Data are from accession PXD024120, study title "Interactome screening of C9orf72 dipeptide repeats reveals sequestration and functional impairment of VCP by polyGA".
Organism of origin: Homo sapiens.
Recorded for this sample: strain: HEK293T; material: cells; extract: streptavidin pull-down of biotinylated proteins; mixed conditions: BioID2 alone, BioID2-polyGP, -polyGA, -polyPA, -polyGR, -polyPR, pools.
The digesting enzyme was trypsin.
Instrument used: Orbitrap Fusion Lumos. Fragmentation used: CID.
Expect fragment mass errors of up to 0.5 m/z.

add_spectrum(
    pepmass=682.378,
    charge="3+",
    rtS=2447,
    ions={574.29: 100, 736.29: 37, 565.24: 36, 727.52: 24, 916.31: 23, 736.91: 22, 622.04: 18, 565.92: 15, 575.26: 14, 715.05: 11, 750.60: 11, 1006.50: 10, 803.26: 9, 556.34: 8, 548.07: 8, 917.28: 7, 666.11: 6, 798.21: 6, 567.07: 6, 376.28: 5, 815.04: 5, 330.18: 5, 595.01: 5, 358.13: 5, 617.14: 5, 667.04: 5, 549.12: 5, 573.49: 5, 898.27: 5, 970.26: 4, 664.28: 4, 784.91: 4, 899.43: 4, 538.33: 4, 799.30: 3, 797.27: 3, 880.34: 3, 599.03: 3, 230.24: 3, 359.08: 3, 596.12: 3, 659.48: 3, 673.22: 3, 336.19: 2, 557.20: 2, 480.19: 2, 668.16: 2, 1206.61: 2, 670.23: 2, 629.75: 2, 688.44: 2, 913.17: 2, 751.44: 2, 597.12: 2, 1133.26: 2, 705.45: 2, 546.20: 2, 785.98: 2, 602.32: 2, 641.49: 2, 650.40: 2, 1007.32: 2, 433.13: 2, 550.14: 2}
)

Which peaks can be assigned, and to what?
y1 376.28
b5 546.20
y3-H2O 556.34
y3-H2O iso1 557.20
y6++ 565.24
y3 574.29
y3 iso1 575.26
b6 617.14
y7++ 622.04
y9++ 715.05
b12-H2O++ 727.52
b12++ 736.29
y10++ 750.60
b13++ 784.91
b8 803.26
y11++ 815.04
b9-H2O 898.27
b9 916.31
b9 iso1 917.28

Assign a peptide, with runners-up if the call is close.
SAEEEAADLPTK[TMT6plex]PTK[TMT6plex] (99%)

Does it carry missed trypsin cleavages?
None.

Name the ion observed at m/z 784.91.
m/z 784.91 represents b13++, namely the first 13 residues (SAEEEAADLPTKP), charge 2+.

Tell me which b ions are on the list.
b5, b6, b8, b9, b12 and b13.

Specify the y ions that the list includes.
y1, y3, y6, y7, y9, y10 and y11.